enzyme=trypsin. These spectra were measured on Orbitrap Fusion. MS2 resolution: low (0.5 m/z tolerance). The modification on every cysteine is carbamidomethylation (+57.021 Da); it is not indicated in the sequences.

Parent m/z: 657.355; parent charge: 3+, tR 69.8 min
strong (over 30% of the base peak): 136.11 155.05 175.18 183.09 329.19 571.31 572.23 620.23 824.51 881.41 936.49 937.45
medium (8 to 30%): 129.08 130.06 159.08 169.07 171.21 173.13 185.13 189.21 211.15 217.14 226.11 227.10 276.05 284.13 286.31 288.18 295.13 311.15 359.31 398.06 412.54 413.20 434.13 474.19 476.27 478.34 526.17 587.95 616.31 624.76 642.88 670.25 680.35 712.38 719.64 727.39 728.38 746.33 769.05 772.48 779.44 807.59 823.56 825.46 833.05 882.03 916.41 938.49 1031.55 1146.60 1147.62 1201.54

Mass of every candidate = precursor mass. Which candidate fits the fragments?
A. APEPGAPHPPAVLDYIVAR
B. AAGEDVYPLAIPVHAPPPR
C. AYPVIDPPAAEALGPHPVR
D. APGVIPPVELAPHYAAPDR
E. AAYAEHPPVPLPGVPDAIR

Which one? E, AAYAEHPPVPLPGVPDAIR. Matched b and y ions by option: 6 for A, 5 for B, 1 for C, 6 for D and 16 for E.

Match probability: 99%
Annotation:
136.11 immonium Y
175.18 y1
286.31 y5²⁺
288.18 y2
359.31 y3
474.19 y4
571.31 y5
670.25 y6
712.38 a7
727.39 y7
824.51 y8
825.46 y8 13C
833.05 y16²⁺ or b17-H2O²⁺
936.49 b9
1146.60 b11
1147.62 b11 13C